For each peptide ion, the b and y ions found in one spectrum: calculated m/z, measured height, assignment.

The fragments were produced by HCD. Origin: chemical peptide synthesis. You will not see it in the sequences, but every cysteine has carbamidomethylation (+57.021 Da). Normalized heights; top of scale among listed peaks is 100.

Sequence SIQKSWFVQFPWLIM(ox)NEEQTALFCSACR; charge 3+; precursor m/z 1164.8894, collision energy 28
(175.119 : 23) "y1"
(201.123 : 14) "b2"
(327.128 : 4) "y5++"
(329.182 : 21) "b3"
(335.150 : 24) "y2"
(406.187 : 21) "y3"
(457.277 : 8) "b4"
(488.766 : 4) "b8++"
(493.219 : 48) "y4"
(544.309 : 19) "b5"
(552.795 : 5) "b9++"
(626.330 : 5) "b10++"
(653.249 : 83) "y5"
(674.856 : 4) "b11++"
(730.388 : 11) "b6"
(767.896 : 5) "b12++"
(800.318 : 100) "y6"
(824.438 : 5) "b13++"
(877.457 : 19) "b7"
(913.402 : 68) "y7"
(976.525 : 22) "b8"
(984.439 : 50) "y8"
(1085.487 : 50) "y9"
(1104.584 : 19) "b9"
(1121.508 : 12) "y18++"
(1140.562 : 3) "b18++"
(1195.042 : 3) "y19++"
(1213.545 : 34) "y10"
(1251.652 : 32) "b10"
(1342.588 : 30) "y11"
(1471.630 : 12) "y12"
(1534.784 : 4) "b12"
(1585.673 : 17) "y13"
(1647.868 : 4) "b13"
(1732.709 : 14) "y14"
(1760.952 : 2) "b14"
(1845.793 : 3) "y15"

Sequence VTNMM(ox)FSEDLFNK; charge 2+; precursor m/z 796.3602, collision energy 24
(147.113 : 16) "y1"
(201.123 : 33) "b2"
(261.156 : 44) "y2"
(315.166 : 54) "b3"
(408.224 : 46) "y3"
(446.207 : 22) "b4"
(521.308 : 23) "y4"
(573.760 : 8) "y9++"
(593.242 : 23) "b5"
(636.335 : 23) "y5"
(639.281 : 21) "y10++"
(696.302 : 38) "y11++"
(740.311 : 14) "b6"
(746.826 : 32) "y12++"
(765.378 : 26) "y6"
(827.343 : 6) "b7"
(852.410 : 77) "y7"
(999.478 : 100) "y8"
(1146.514 : 95) "y9"
(1277.554 : 43) "y10"
(1391.597 : 38) "y11"

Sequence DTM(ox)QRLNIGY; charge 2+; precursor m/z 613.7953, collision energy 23
(182.081 : 41) "y1"
(217.082 : 6) "b2"
(239.103 : 100) "y2"
(352.187 : 35) "y3"
(364.117 : 5) "b3"
(438.206 : 58) "b7++"
(466.230 : 11) "y4"
(492.176 : 2) "b4"
(494.748 : 88) "b8++"
(505.758 : 24) "y8++"
(523.258 : 71) "b9++"
(556.282 : 6) "y9++"
(579.314 : 5) "y5"
(648.277 : 12) "b5"
(735.415 : 12) "y6"
(761.361 : 28) "b6"
(863.473 : 16) "y7"
(875.404 : 85) "b7"
(988.488 : 98) "b8"
(1010.509 : 11) "y8"
(1045.510 : 37) "b9"

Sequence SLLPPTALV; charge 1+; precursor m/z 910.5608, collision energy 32
(201.123 : 3) "b2"
(231.170 : 1) "y2"
(314.207 : 2) "b3"
(411.260 : 1) "b4"
(500.308 : 7) "y5"
(597.361 : 100) "y6"
(680.398 : 5) "b7"
(710.445 : 1) "y7"
(793.482 : 2) "b8"

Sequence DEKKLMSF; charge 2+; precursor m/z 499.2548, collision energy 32
(166.086 : 100) "y1"
(245.077 : 6) "b2"
(253.118 : 41) "y2"
(416.715 : 5) "b7++"
(441.741 : 7) "y7++"
(614.351 : 7) "b5"
(625.338 : 16) "y5"
(745.391 : 12) "b6"
(753.433 : 22) "y6"

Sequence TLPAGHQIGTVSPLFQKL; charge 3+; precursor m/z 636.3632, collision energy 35
(132.102 : 21) "y1"
(215.139 : 93) "b2"
(260.197 : 100) "y2"
(373.234 : 49) "y6++"
(388.255 : 31) "y3"
(416.750 : 11) "y7++"
(535.324 : 52) "y4"
(648.408 : 20) "y5"
(705.368 : 4) "b7"
(734.420 : 6) "y13++"
(745.461 : 85) "y6"
(762.930 : 5) "y14++"
(798.449 : 8) "y15++"
(818.452 : 4) "b8"
(832.493 : 51) "y7"
(846.975 : 40) "y16++"
(1032.609 : 5) "y9"
(1089.630 : 29) "y10"
(1202.714 : 16) "y11"
(1330.773 : 6) "y12"

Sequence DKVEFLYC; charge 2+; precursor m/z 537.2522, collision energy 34
(179.048 : 100) "y1"
(244.129 : 6) "b2"
(342.112 : 31) "y2"
(343.198 : 5) "b3"
(455.196 : 1) "y3"
(472.240 : 5) "b4"
(619.309 : 6) "b5"
(732.393 : 7) "b6"
(895.456 : 2) "b7"

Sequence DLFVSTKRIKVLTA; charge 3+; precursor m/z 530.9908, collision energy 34
(191.103 : 19) "y2"
(229.118 : 35) "b2"
(304.187 : 4) "y3"
(376.187 : 8) "b3"
(515.343 : 5) "y9++"
(530.811 : 4) "b9++"
(531.350 : 9) "y5"
(558.859 : 41) "y10++"
(608.393 : 57) "y11++"
(681.927 : 100) "y12++"
(700.935 : 2) "b12++"
(1029.678 : 1) "y9"
(1116.710 : 6) "y10"

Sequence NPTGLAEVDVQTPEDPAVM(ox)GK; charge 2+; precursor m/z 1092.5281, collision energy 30
(204.134 : 6) "y2"
(212.103 : 20) "b2"
(313.151 : 9) "b3"
(351.170 : 32) "y3"
(370.172 : 14) "b4"
(450.238 : 9) "y4"
(483.256 : 20) "b5"
(618.328 : 100) "y6"
(683.336 : 19) "b7"
(733.355 : 10) "y7"
(782.404 : 13) "b8"
(897.431 : 16) "b9"
(959.450 : 54) "y9"
(996.500 : 16) "b10"
(1060.498 : 23) "y10"
(1124.558 : 7) "b11"
(1188.557 : 8) "y11"
(1287.625 : 7) "y12"
(1402.652 : 11) "y13"
(1501.720 : 4) "y14"
(1566.728 : 3) "b15"
(1630.763 : 3) "y15"
(1701.800 : 2) "y16"

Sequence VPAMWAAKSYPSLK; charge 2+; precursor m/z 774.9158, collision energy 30
(147.113 : 16) "y1"
(197.128 : 22) "b2"
(260.197 : 9) "y2"
(268.166 : 30) "b3"
(347.229 : 6) "y3"
(399.206 : 19) "b4"
(444.282 : 47) "y4"
(482.777 : 1) "y9++"
(575.816 : 10) "y10++"
(585.285 : 12) "b5"
(607.345 : 10) "y5"
(641.337 : 23) "y11++"
(656.323 : 10) "b6"
(676.855 : 11) "y12++"
(694.377 : 23) "y6"
(701.863 : 2) "b13++"
(725.382 : 100) "y13++"
(727.360 : 7) "b7"
(822.472 : 16) "y7"
(855.455 : 5) "b8"
(893.509 : 32) "y8"
(942.487 : 3) "b9"
(964.546 : 45) "y9"
(1105.550 : 7) "b10"
(1150.625 : 38) "y10"
(1281.666 : 12) "y11"
(1289.635 : 1) "b12"
(1352.703 : 15) "y12"
(1449.756 : 1) "y13"

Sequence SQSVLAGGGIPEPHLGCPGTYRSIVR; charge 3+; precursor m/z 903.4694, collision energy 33
(175.119 : 36) "y1"
(216.098 : 53) "b2"
(303.130 : 30) "b3"
(402.198 : 10) "b4"
(515.282 : 3) "b5"
(586.320 : 5) "b6"
(633.325 : 9) "y11++"
(689.867 : 3) "y12++"
(806.922 : 88) "y14++"
(871.444 : 8) "y15++"
(919.970 : 83) "y16++"
(976.512 : 7) "y17++"
(1005.023 : 14) "y18++"
(1033.534 : 25) "y19++"
(1062.044 : 100) "y20++"
(1097.563 : 97) "y21++"
(1154.105 : 62) "y22++"
(1203.639 : 11) "y23++"
(1247.155 : 16) "y24++"

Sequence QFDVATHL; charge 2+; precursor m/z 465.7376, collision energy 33
(132.102 : 2) "y1"
(269.161 : 100) "y2"
(270.661 : 1) "y5++"
(276.134 : 3) "b2"
(370.208 : 33) "y3"
(400.190 : 12) "b7++"
(441.246 : 67) "y4"
(540.314 : 20) "y5"
(561.267 : 1) "b5"
(655.341 : 29) "y6"
(662.314 : 1) "b6"
(799.373 : 1) "b7"
(802.409 : 5) "y7"

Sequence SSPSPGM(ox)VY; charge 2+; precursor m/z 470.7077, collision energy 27
(175.071 : 17) "b2"
(182.081 : 100) "y1"
(281.150 : 14) "y2"
(660.266 : 18) "b7"
(759.334 : 18) "b8"
(766.344 : 8) "y7"

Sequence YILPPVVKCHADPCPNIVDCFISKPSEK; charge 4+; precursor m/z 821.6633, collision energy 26
(147.113 : 4) "y1"
(277.155 : 100) "b2"
(390.239 : 21) "b3"
(460.240 : 11) "y4"
(487.292 : 1) "b4"
(545.280 : 1) "y14+++"
(548.279 : 4) "y9++"
(588.335 : 2) "y5"
(605.792 : 3) "y10++"
(621.308 : 1) "b16+++"
(630.974 : 5) "y16+++"
(639.855 : 1) "b11++"
(655.326 : 3) "y11++"
(675.367 : 9) "y6"
(697.368 : 7) "b12++"
(730.368 : 3) "b19+++"
(788.451 : 5) "y7"
(817.416 : 15) "y14++"
(825.910 : 1) "b14++"
(931.458 : 3) "b16++"
(933.121 : 21) "y24+++"
(935.520 : 3) "y8"
(945.958 : 29) "y16++"
(965.471 : 94) "y25+++"
(988.000 : 3) "b17++"
(1003.166 : 18) "y26+++"
(1003.499 : 43) "b26+++"
(1038.990 : 2) "y18++"
(1095.048 : 2) "b19++"
(1095.550 : 5) "y9"
(1187.535 : 2) "y20++"
(1210.577 : 6) "y10"
(1309.646 : 3) "y11"
(1633.825 : 2) "y14"